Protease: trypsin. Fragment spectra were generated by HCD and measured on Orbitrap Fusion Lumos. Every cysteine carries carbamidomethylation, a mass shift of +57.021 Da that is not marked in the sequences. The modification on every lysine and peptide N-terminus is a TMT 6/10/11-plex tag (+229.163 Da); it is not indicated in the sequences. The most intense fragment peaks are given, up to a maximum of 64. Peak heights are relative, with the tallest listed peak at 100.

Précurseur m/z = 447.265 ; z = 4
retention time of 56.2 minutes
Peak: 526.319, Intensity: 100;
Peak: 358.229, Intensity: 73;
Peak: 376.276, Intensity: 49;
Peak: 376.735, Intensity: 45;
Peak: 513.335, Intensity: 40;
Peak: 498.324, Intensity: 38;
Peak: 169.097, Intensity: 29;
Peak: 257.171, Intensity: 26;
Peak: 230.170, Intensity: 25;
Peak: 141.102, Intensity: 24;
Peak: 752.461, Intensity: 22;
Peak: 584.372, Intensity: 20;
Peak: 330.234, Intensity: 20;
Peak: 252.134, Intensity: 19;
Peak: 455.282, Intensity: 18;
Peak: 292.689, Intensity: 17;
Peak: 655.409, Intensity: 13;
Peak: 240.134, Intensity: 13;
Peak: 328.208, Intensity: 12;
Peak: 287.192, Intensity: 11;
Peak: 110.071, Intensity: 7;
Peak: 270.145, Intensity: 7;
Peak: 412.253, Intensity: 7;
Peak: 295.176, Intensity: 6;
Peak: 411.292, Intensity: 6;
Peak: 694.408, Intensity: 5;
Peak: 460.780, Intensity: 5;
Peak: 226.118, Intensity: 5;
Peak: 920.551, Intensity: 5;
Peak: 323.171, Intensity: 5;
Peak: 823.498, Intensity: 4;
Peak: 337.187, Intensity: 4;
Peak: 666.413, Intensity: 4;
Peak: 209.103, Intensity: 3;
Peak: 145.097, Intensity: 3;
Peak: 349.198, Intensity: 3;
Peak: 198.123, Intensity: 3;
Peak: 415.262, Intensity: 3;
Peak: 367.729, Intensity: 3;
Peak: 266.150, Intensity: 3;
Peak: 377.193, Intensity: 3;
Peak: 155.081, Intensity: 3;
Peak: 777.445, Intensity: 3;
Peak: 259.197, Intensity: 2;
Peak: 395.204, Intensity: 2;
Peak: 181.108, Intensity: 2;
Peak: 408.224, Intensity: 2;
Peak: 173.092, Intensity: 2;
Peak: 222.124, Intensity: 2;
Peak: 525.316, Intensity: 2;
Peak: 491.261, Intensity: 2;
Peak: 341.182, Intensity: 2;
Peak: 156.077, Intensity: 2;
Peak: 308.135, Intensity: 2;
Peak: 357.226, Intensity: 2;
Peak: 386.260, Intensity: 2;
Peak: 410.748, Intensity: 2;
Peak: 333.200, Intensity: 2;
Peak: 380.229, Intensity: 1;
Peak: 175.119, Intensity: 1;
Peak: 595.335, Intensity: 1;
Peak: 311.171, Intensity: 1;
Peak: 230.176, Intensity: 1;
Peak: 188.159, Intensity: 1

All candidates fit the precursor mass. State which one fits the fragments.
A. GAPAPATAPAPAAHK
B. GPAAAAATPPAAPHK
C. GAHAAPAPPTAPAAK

A

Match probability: 99%
Peak assignments: y1 = 376.276; y2 = 513.335; y2^2+ = 257.171; y3 = 584.372; y3^2+ = 292.689; y4 = 655.409; y4^2+ = 328.208; y5 = 752.461; y5^2+ = 376.735; y6 = 823.498; y6^2+ = 412.253; y7 = 920.551; y7^2+ = 460.780; b1 = 287.192; b2 = 358.229; b3 = 455.282; b4 = 526.319; b6 = 694.408; b7-H2O = 777.445; a1 = 259.197; a2 = 330.234; a4 = 498.324; a6 = 666.413; int AP-CO = 141.102; int AT-CO = 145.097; int AT-H2O = 155.081; int AP = 169.097; int AT = 173.092; int AH-CO = 181.108; int AH = 209.103; int APA = 240.134; int PAT-H2O = 252.134; int PAP = 266.150; int PAT = 270.145; int APAA = 311.171; int APAP = 337.187; int APAT = 341.182; int PAAH = 377.193; int PAPAA = 408.224; imm. H = 110.071; tag ion = 230.170